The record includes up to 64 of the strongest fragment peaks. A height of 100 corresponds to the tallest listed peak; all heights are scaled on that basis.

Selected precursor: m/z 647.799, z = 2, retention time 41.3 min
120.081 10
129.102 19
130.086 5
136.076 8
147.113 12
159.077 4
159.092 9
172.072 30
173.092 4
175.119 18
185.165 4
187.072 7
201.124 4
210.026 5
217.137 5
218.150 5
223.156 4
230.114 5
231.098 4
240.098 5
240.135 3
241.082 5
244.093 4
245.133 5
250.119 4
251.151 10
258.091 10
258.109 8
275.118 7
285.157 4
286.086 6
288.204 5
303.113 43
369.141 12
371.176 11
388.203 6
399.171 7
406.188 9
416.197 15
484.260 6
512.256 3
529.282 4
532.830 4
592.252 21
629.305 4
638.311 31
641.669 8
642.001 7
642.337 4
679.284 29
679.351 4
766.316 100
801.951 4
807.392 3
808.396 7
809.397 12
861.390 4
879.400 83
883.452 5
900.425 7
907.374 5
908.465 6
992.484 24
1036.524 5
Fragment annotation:
159.077 int. GE-CO
172.072 b(2)
175.119 y(1)
187.072 int. GE
201.124 int. LS
217.137 int. ML-CO
240.098 int. GEA-H2O
245.133 int. ML
258.109 int. GEA
275.118 a(3)
286.086 b(3)-NH3
303.113 b(3)
388.203 a(4)
399.171 b(4)-NH3
406.188 y(3)
416.197 b(4)
512.256 b(5)-NH3
529.282 b(5)
592.252 y(5)
679.284 y(6)
766.316 y(7)
861.390 y(8)-H2O
879.400 y(8)
992.484 y(9)
Shortlist:
1. GNMLLSSGEAC(+57.02)R: near certain
Share of listed intensity explained: 61% | Cleavages seen: 8 of 11 | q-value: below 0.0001

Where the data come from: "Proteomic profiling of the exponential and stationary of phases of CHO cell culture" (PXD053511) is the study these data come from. Species sampled: Cricetulus griseus. Sample conditions: strain: CHO-K1GS (non-antibody producing); material: cell pellet; medium: CD FortiCHO with 4 mM L-glutamine; treatment: cycloheximide before harvest; dose: 100 µg/ml for 5 min; time: 96 h (exponential phase). Proteins were digested with trypsin. Acquisition details: instrument Orbitrap Eclipse, fragmentation HCD.